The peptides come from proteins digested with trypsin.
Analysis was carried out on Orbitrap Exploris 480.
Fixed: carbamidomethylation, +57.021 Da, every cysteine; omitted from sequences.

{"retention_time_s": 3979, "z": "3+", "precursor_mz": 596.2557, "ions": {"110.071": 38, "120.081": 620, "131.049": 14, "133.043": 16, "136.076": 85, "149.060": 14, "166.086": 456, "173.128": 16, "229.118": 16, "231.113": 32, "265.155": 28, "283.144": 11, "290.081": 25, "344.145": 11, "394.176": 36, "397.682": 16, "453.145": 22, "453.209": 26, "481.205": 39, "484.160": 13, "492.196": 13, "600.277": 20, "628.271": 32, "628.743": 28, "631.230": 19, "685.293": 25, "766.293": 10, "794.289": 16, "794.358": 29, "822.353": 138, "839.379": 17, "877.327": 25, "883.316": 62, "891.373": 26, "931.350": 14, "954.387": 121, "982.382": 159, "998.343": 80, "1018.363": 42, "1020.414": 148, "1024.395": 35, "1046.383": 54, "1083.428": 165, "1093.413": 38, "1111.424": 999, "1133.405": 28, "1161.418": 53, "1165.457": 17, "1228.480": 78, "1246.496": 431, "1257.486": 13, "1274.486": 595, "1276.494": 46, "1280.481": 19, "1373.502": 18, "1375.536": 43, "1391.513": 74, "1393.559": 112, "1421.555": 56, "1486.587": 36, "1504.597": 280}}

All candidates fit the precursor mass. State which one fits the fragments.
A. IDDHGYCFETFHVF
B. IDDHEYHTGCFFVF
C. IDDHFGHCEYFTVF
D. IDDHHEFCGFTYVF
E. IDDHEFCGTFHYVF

Option C: IDDHFGHCEYFTVF. Matched b and y ions: 5 for A, 7 for B, 12 for C, 6 for D and 6 for E.

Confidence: near certain, 99%
Ion assignments:
110.071 imm. H
120.081 imm. F
133.043 imm. C(cam)
136.076 imm. Y
166.086 y1
229.118 b2
265.155 y2
290.081 internal CE
344.145 b3
453.145 internal CEY
453.209 a4
481.205 b4
484.160 internal GHCE
600.277 a5
628.271 b5
628.743 b10-H2O++
685.293 b6
794.358 a7
822.353 b7
954.387 a8
982.382 b8
1083.428 a9
1093.413 b9-H2O
1111.424 b9
1246.496 a10
1274.486 b10
1393.559 a11
1421.555 b11
1504.597 b12-H2O